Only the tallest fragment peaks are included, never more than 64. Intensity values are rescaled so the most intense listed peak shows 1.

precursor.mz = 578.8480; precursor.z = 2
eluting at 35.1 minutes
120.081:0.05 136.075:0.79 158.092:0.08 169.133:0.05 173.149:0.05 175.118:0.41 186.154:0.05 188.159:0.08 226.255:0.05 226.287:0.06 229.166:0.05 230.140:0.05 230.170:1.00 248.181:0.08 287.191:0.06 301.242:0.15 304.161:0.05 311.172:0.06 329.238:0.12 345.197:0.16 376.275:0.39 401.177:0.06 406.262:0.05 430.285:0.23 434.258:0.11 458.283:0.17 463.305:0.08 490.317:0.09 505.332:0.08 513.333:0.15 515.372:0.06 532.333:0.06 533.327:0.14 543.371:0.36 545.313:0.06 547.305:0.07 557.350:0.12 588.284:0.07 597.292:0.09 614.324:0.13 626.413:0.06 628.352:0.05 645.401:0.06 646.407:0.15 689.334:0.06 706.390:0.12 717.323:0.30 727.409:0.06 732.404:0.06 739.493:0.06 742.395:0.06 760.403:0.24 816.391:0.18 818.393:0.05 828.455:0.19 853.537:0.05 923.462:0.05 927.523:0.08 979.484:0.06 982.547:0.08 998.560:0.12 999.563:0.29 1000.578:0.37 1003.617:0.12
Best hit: [+229.1629]-VTLPVNER
Match confidence: 99%
Other contenders: none
Elemental formula: C48[13C]4H90N13[15N]O15
Calculated mass: 1155.6815 Da
Mass error: -0.0 ppm
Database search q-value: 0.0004
From protein: WD repeat and FYVE domain-containing protein 3 (WDFY3, Q8IZQ1)
Residues: 2221-2228
Neutral mass: 1155.681 Da
Order not fixed by the main ion series: P4-V5
Labelled peaks:
- 230.17: intact tag
- 175.12: y1
- 543.37: b3
- 430.29: b2
- 828.46: y7
- 301.24: a1
- 614.32: y5
- 329.24: b1
- 597.29: y5-NH3
- 158.09: y1-NH3
- 739.49: b5
- 515.37: a3
- 311.17: int PVN
- 727.41: y6
- 401.18: y3-NH3
- 304.16: y2
- 853.54: b6

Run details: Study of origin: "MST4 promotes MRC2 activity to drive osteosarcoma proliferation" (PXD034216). The sample was sourced from Homo sapiens. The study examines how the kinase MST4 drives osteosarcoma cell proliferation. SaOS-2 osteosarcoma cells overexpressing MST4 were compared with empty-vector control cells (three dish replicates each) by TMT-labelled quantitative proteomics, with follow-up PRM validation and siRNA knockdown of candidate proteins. Sample details: strain: SaOS-2; material: osteosarcoma cells; tmt mix: MST4 overexpression and empty vector control, three replicates each. Enzyme used for proteolysis: trypsin. Instrument and fragmentation method: Orbitrap Fusion, HCD.